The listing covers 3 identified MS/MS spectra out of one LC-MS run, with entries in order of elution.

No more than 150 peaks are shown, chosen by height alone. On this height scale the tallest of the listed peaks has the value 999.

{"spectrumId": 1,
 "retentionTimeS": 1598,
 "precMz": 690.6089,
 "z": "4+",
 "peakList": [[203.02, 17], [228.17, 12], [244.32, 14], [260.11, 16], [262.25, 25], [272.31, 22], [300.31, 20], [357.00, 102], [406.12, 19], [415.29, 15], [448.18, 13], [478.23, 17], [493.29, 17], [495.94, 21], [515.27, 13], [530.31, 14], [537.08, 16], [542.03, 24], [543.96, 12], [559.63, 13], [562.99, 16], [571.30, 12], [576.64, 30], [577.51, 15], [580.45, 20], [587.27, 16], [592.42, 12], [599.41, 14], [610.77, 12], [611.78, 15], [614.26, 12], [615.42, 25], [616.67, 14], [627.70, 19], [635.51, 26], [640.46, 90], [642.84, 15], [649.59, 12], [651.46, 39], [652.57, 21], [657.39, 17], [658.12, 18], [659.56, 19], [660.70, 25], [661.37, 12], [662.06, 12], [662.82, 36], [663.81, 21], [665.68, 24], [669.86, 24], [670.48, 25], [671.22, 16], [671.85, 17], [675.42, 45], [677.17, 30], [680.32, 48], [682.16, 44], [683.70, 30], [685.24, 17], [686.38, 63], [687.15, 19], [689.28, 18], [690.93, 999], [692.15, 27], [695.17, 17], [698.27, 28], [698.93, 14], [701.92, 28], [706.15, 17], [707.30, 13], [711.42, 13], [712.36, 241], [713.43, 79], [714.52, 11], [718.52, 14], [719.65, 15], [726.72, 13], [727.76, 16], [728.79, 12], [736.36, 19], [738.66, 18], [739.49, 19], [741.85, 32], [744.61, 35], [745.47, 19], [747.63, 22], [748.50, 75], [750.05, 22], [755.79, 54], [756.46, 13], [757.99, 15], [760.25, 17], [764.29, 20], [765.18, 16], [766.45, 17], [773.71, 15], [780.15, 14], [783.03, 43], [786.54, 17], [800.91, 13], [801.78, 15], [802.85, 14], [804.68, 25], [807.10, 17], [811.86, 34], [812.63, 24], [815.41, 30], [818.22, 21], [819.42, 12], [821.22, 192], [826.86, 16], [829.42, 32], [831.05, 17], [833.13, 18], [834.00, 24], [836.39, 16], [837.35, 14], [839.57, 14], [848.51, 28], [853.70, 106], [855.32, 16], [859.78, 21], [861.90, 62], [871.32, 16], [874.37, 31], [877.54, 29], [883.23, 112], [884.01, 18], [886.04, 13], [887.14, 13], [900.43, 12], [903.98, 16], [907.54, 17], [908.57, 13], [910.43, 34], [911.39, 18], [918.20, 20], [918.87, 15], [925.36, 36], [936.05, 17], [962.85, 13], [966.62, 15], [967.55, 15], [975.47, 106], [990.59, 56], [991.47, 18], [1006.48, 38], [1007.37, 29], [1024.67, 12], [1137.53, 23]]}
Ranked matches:
1) TTTGSKIFAVMKGVADGGINVPHSESR, probability 99%
Labelled peaks: 262.25 = y2, 478.23 = y4, 615.42 = y5, 712.36 = y6, 357.00 = y6++, 925.36 = y8, 669.86 = y13++, 811.86 = y16++, 877.54 = y17++, 203.02 = b2, 448.18 = b5, 836.39 = b8, 1006.48 = b10, 1137.53 = b11, 804.68 = b16++, 861.90 = b18++, 975.47 = b20++, 686.38 = p-H2O++++, 713.43 = y6 iso1, 1007.37 = b10 iso1

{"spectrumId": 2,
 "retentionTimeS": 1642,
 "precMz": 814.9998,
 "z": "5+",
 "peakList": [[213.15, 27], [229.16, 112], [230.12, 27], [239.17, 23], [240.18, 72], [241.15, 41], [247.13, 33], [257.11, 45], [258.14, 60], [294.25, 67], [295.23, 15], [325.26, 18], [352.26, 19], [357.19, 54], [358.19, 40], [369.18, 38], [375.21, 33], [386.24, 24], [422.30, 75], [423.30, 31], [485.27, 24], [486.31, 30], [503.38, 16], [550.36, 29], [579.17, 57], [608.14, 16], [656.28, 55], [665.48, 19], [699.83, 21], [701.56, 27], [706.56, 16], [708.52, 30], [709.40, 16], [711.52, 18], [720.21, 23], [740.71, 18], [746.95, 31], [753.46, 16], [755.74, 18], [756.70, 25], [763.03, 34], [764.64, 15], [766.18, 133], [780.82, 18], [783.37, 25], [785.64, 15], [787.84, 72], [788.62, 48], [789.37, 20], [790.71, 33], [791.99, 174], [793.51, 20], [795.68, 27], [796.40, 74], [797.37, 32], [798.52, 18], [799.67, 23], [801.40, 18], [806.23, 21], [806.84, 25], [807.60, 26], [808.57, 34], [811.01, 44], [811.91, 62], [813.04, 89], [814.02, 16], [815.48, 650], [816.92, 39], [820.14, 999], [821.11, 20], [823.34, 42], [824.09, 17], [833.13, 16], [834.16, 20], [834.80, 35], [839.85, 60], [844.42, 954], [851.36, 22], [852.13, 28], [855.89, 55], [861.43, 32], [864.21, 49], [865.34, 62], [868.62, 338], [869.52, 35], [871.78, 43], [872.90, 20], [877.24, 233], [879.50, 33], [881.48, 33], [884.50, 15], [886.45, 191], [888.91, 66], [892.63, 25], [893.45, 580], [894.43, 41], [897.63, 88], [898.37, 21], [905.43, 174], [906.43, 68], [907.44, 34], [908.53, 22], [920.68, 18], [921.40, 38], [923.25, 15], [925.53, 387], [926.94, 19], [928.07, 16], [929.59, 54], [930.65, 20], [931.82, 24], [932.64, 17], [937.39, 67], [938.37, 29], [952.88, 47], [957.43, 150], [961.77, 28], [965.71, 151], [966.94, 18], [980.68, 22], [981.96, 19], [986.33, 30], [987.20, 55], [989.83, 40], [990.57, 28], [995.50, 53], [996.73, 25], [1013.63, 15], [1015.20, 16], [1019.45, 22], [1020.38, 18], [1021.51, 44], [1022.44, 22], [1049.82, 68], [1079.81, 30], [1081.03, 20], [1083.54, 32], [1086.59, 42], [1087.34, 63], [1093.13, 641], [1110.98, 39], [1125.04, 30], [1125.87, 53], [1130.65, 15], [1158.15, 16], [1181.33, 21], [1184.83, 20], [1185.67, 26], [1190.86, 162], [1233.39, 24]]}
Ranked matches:
1) VDLGRLHDLHGDSITVGADGEKVDRPDDYEPPVQQEV, probability 98%
Labelled peaks: 247.13 = y2, 375.21 = y3, 796.40 = y7, 925.53 = y8, 957.43 = y16++, 229.16 = y2-H2O, 886.45 = b25+++ or y24+++, 893.45 = b17++ or y15++, 797.37 = y7 iso1

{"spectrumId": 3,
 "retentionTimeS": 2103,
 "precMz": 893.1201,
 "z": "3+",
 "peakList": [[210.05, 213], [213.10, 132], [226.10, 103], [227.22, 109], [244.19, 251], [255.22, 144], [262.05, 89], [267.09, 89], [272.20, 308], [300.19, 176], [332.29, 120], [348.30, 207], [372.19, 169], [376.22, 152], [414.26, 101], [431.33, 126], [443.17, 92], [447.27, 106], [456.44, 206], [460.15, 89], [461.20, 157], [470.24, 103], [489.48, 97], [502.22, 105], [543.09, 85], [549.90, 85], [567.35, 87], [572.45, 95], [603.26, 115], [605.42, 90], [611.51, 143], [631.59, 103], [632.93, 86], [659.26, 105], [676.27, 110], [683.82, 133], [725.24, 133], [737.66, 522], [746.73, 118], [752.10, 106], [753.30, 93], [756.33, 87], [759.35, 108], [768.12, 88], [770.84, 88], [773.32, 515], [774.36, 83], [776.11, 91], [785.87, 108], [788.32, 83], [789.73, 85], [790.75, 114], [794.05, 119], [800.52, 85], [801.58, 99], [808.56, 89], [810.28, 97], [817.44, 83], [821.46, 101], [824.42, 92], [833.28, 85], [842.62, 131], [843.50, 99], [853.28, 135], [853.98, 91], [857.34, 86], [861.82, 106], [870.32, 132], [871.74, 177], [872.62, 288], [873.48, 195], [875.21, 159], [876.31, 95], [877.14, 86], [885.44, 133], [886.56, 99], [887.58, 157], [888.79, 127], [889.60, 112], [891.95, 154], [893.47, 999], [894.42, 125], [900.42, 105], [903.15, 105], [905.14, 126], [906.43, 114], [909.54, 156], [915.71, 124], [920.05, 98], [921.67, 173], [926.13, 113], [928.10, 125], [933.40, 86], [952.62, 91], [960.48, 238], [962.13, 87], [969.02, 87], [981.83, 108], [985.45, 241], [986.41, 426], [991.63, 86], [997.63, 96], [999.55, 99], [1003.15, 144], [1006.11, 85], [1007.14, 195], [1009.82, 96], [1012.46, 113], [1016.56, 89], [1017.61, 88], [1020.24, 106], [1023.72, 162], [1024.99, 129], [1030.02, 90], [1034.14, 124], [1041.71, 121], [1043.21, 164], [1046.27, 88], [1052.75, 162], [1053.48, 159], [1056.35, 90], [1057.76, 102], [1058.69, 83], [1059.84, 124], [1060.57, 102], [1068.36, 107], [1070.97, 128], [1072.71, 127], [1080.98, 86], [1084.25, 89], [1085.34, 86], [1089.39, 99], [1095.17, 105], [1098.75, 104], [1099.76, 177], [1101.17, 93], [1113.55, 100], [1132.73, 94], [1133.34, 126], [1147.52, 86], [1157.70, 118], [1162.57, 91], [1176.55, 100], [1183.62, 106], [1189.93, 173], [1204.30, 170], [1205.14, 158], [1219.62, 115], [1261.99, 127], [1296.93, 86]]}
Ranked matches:
1) WLNC(cam)GQTC(cam)LAPDYILVNSTVKPK, probability 99%
Labelled peaks: 244.19 = y2, 372.19 = y3, 572.45 = y5, 659.26 = y6, 773.32 = y7, 872.62 = y8, 985.45 = y9, 1098.75 = y10, 631.59 = y11++, 737.66 = y13++, 909.54 = y16++, 960.48 = y17++, 1052.75 = y19++, 1132.73 = y20++, 1189.93 = y21++, 300.19 = b2, 414.26 = b3, 759.35 = b6, 1020.24 = b8, 1133.34 = b9, 1204.30 = b10, 1053.48 = b18++, 272.20 = a2, 774.36 = y7 iso1, 873.48 = y8 iso1, 1205.14 = b10 iso1

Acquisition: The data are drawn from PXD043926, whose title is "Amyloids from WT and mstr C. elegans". Sampled organism(s): Caenorhabditis elegans. Cleaved with trypsin. Instrument: Orbitrap Fusion Lumos; fragmentation: HCD. Low-resolution MS/MS; allow 0.5 m/z on fragment masses.